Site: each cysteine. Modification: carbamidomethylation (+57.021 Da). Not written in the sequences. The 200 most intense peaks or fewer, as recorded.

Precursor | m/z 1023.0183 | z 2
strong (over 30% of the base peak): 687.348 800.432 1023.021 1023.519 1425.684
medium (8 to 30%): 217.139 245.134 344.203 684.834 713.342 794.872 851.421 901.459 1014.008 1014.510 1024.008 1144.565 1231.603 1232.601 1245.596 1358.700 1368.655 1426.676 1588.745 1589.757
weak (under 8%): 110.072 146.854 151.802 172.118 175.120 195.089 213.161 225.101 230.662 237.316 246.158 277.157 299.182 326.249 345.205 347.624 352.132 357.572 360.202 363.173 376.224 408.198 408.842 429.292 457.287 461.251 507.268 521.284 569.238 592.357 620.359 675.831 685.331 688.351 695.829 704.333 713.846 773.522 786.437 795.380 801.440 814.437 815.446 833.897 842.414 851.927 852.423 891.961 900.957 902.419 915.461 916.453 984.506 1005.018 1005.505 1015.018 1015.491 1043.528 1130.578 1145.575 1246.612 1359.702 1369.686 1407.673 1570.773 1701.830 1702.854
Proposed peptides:
* MLVLYGHSTQDLPETNAR	0.99
Modifications: none | Monoisotopic mass: 2044.0048 Da | Observed mass: 2044.022 Da | Residues whose order the peaks leave open: M1-L2, P13-E14
Peak assignments:
110.072,imm. H
175.120,y1
195.089,internal-GH
213.161,internal-LV
217.139,a2
225.101,internal-HS
245.134,b2
246.158,y2
277.157,internal-LY
326.249,internal-LVL
344.203,b3
345.205,b3 13C
360.202,y3
376.224,internal-VLY
429.292,a4
457.287,b4
461.251,y4
592.357,a5
620.359,b5
675.831,y12-H2O^2
684.834,y12^2
685.331,y12^2 13C
687.348,y6
688.351,y6 13C
704.333,y13-H2O^2
713.342,y13^2
713.846,y13^2 13C
786.437,a7
794.872,y14^2
795.380,y14^2 13C
800.432,y7
801.440,y7 13C
814.437,b7
815.446,b7 13C
842.414,y15-H2O^2
851.421,y15^2
851.927,y15^2 13C
852.423,y15^2 13C2
891.961,y16-H2O^2
900.957,y16^2
901.459,b8
915.461,y8
984.506,b9-H2O
1014.008,parent-H2O^2
1014.510,parent-H2O^2 13C
1015.018,parent-H2O^2 13C2
1023.021,parent^2
1023.519,parent^2 13C
1043.528,y9
1130.578,b10
1144.565,y10
1145.575,y10 13C
1231.603,y11
1232.601,y11 13C
1245.596,b11
1358.700,b12
1359.702,b12 13C
1368.655,y12
1407.673,y13-H2O
1425.684,y13
1426.676,y13 13C
1588.745,y14
1589.757,y14 13C
1701.830,y15

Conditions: The sample was prepared from Homo sapiens. Digestion enzyme: trypsin. Tandem mass spectra were obtained by HCD.